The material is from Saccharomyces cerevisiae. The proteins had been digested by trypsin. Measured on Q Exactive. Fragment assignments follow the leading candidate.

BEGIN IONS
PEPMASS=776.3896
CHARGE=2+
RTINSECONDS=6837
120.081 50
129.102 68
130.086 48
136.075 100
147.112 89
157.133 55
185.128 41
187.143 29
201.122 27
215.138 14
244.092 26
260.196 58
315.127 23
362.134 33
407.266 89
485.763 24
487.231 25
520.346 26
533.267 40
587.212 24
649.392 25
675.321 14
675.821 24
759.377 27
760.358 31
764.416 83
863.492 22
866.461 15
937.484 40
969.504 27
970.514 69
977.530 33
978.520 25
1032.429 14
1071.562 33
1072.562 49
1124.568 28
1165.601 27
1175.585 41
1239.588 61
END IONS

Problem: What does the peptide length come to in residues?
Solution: It has 13 residues.

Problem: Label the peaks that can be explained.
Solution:
y1 +K: 147.112
y2 +L: 260.196
y3 +F: 407.266
y4 +I: 520.346
y5 +E: 649.392
y6 +D: 764.416
y7 +V: 863.492
y8 +N: 977.530
y9 +M(ox): 1124.568
y10 +D: 1239.588
b2 +LA: 185.128
b9: 1032.429
y1-H2O: 129.102
y1-NH3: 130.086
y10-CH4SO: 1175.585
y11-H2O^2: 675.321
y11-NH3^2: 675.821
a2: 157.133
int QD: 244.092
int AQD: 315.127
F immonium: 120.081

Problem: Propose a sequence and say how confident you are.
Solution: LAQDM(ox)NVDEIFLK [almost certain, 99%]

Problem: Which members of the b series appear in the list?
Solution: b2 and b9.